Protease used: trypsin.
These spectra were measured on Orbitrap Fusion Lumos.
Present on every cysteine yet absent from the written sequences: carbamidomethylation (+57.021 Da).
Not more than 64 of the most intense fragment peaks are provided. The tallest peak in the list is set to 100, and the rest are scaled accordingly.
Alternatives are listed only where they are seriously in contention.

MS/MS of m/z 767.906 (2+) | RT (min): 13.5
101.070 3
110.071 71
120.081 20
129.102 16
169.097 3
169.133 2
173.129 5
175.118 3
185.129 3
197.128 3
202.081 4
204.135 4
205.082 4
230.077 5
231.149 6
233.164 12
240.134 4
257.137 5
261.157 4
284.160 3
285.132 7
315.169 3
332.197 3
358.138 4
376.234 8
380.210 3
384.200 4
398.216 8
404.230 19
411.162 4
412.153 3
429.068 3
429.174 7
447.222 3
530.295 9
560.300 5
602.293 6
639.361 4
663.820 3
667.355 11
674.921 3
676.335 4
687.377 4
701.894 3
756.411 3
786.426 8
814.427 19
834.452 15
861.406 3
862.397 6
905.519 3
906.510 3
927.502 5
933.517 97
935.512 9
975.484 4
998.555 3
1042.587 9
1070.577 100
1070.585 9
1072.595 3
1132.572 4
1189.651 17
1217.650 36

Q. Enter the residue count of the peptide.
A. Residue count: 14.

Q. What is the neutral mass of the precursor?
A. Result 1533.797 Da; calc: (m/z − 1.00728) × 2.

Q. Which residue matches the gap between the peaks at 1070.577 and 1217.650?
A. They sit 147.073 apart, and that matches phenylalanine (F) (residue mass 147.068).

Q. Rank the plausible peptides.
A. KGAFPVSFVHFIAD
Reliability: 99%

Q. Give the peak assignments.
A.
mz,ion
1070.577,b10
933.517,b9
110.071,immonium H
1217.650,b11
120.081,immonium F
404.230,b4
1189.651,a11
834.452,b8
233.164,internal FI-CO
667.355,internal PVSFVH
1042.587,a10
530.295,internal PVSFV
398.216,internal HFI
376.234,a4
285.132,internal HF
602.293,y5
257.137,internal HF-CO
205.082,y2
240.134,b3-NH3
261.157,internal FI
384.200,internal FVH
687.377,b7
447.222,y4-H2O
169.097,b2-NH3
197.128,internal PV
905.519,a9
284.160,internal PVS
332.197,internal FIA
185.129,internal IA
169.133,internal PV-CO

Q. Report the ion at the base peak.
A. At m/z 1070.577 the ion is b10, which denotes the first 10 residues (KGAFPVSFVH), charge 1+.

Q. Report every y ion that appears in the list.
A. y2 and y5.

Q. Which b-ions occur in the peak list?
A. b4, b7, b8, b9, b10 and b11.